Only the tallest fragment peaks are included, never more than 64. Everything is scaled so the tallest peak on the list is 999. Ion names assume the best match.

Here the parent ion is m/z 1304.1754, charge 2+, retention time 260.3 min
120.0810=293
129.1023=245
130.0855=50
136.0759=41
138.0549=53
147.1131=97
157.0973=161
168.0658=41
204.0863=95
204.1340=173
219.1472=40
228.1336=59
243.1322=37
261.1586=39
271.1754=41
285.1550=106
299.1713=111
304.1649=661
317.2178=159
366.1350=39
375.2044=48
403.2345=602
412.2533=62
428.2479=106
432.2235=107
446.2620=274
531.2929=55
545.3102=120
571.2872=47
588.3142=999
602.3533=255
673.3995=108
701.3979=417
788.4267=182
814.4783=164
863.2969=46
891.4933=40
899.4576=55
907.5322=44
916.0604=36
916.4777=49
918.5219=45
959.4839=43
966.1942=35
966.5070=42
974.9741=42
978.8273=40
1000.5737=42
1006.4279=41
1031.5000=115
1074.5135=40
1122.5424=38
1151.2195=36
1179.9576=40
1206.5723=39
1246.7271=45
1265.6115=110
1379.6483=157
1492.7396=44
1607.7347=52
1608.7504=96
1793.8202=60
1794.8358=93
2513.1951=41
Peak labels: {"147.1131": "y1 +K", "204.1340": "y2 +G", "317.2178": "y3 +L", "446.2620": "y4 +E", "602.3533": "y6 +GV", "788.4267": "y7 +W", "916.4777": "y8 +Q", "1031.5000": "y9 +D", "1265.6115": "y11 +SF", "1379.6483": "y12 +N", "1492.7396": "y13 +I", "1793.8202": "y15 +WD", "157.0973": "b1 +[Carbamyl]-I", "304.1649": "b2 +F", "403.2345": "b3 +V", "531.2929": "b4 +Q", "588.3142": "b5 +G", "701.3979": "b6 +I", "814.4783": "b7 +I", "1000.5737": "b8 +W", "130.0855": "y1-NH3", "428.2479": "y4-H2O", "899.4576": "y8-NH3", "571.2872": "b5-NH3", "129.1023": "a1", "673.3995": "a6", "228.1336": "int. VQ", "243.1322": "int. EL", "285.1550": "int. VQG", "299.1713": "int. QGI", "375.2044": "int. FVQ", "412.2533": "int. QGII", "432.2235": "int. FVQG", "120.0810": "Imm-F", "1794.8358": "y15 iso1"}
Top candidate: [Carbamyl]-IFVQGIIWDINSFDQWGVELGK
Match confidence: 99%
Mods: carbamylation on the N-terminus
Precursor error: +7.4 ppm
Share of listed intensity explained: 82%
Taxon: Homo sapiens
Neutral mass: 2606.336 Da

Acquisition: The sample was obtained from Homo sapiens. Sample conditions: material: cell line; strain: KURAMOCHI. The digest was prepared with trypsin. Spectra were acquired by HCD fragmentation.